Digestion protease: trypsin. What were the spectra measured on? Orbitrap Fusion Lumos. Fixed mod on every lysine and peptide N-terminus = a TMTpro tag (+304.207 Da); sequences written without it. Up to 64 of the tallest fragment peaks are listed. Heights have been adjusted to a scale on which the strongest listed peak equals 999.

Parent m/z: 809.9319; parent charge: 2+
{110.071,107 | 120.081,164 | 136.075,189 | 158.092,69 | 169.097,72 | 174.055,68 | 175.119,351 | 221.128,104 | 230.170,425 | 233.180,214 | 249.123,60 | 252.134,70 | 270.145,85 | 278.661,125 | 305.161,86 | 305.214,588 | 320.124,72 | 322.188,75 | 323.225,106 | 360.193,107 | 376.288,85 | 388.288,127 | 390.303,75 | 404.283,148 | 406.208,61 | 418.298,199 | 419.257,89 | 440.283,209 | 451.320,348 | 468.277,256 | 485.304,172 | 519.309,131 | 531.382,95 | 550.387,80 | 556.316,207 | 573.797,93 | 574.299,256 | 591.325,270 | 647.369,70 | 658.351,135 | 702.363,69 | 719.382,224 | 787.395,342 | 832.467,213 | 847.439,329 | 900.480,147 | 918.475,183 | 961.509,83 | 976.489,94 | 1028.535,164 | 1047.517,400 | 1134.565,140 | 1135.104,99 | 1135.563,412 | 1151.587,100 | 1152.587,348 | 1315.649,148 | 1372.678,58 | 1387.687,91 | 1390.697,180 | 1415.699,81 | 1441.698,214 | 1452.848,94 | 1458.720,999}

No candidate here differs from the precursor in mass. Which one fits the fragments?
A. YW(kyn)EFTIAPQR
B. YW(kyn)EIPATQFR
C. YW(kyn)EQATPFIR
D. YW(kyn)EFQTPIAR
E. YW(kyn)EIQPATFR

E

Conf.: strong, 90%
Ions assigned:
175.119 y_1
322.188 y_2
591.325 y_5
719.382 y_6
360.193 y_6^2+
832.467 y_7
961.509 y_8
1151.587 y_9
468.277 b_1
658.351 b_2
787.395 b_3
900.480 b_4
1028.535 b_5
158.092 y_1-NH3
305.161 y_2-NH3
406.208 y_3-NH3
574.299 y_5-NH3
702.363 y_6-NH3
1134.565 y_9-NH3
440.283 a_1
252.134 int PAT-H2O
270.145 int PAT
120.081 imm. F
136.075 imm. Y
305.214 cleaved tag